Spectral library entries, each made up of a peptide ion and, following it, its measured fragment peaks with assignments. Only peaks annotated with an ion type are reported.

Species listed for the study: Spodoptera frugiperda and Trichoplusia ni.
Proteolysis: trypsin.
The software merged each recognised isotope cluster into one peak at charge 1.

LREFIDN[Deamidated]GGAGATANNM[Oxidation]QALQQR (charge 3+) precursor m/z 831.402
175.118	21	y1
303.179	32	y2
414.210	19	y3-17
431.238	94	y3
544.322	67	y4
615.358	87	y5
659.390	60	b5
743.416	34	y6
774.421	24	b6
889.443	37	b7
890.446	70	y7
1003.489	100	b9
1046.531	32	a10
1054.549	27	y9-64
1074.527	28	b10
1118.545	59	y9
1131.529	30	b11
1202.587	94	b12
Match confidence: near certain, 98%